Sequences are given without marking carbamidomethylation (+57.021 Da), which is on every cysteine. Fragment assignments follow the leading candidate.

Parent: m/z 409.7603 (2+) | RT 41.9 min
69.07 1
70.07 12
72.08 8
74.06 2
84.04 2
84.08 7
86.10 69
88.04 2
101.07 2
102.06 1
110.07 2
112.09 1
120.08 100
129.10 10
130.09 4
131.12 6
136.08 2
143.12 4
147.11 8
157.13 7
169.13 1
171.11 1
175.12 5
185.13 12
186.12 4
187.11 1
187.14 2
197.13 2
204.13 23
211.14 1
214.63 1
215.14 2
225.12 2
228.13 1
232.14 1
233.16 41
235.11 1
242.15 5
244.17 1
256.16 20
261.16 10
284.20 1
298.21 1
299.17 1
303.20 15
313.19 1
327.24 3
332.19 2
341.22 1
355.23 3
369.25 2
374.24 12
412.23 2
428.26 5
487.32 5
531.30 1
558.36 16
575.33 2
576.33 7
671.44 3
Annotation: 147.11 = y1 +K, 204.13 = y2 +G, 303.20 = y3 +V, 374.24 = y4 +A, 487.32 = y5 +I, 244.17 = y5++, 558.36 = y6 +A, 671.44 = y7 +L, 261.16 = b2 +FL, 332.19 = b3 +A, 129.10 = y1-H2O, 130.09 = y1-NH3, 186.12 = y2-H2O, 187.11 = y2-NH3, 233.16 = a2, 143.12 = AV-CO internal, 157.13 = LA-CO internal, 171.11 = AV internal, 185.13 = LA internal, 228.13 = AVG internal, 256.16 = AIA internal, 284.20 = IAV internal, 298.21 = LAI internal, 341.22 = IAVG internal, 355.23 = AIAV internal, 369.25 = LAIA internal, 72.08 = Imm-V, 84.08 = Imm-K-NH3, 86.10 = Imm-L/I, 120.08 = Imm-F
What it could be: {"FLAIAVGK": 0.99}
PTMs: none | Elemental formula: C40H67N9O9 | Share of listed intensity explained: 83% | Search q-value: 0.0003 | Protein's organism: Phaeodactylum tricornutum | Observed mass: 817.506 Da

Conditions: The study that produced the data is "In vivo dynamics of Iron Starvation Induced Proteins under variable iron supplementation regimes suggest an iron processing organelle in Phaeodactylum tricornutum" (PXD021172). Origin (species): Phaeodactylum tricornutum. Sample conditions: material: cells. The proteins were cleaved with trypsin. Spectrometer: Q Exactive Plus.